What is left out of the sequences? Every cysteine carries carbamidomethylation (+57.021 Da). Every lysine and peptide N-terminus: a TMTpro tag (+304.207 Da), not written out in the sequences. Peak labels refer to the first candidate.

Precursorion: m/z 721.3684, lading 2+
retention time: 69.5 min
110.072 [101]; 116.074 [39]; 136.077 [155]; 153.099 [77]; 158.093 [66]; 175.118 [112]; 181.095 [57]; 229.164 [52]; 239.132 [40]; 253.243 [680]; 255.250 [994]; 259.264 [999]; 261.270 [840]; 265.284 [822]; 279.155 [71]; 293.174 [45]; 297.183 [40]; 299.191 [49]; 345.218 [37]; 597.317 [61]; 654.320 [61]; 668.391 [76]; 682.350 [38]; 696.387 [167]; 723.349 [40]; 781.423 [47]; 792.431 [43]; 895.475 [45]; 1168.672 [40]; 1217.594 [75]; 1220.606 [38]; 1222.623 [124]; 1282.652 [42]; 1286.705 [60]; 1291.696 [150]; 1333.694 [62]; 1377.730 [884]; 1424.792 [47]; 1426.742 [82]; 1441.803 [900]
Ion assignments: 175.12 y1, 597.32 b2, 696.39 b3, 158.09 y1-NH3, 682.35 y6-CH4SO, 781.42 y7-CH4SO, 668.39 a3, 136.08 imm(Y)
Interpretation: YEVPM(ox)ETPR (confidence 90%)
Calculated monoisotopic mass: 1440.7244 Da | Mass error: -1.5 ppm | Matched intensity: 9% | Cleavages seen: 3 of 8 | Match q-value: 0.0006 | Measured neutral mass: 1440.722 Da | Residues the ladder does not order: Y1-E2, P4-P8

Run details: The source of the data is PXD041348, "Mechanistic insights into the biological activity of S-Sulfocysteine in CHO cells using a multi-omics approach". Biological source: Cricetulus griseus. Experimental condition: run type: fraction series; strain: CHO-K1 GS; material: cells; extract: tryptic peptides, high pH reversed-phase fraction; fraction: fraction 2. Cleaved with trypsin. The instrument used was timsTOF Pro.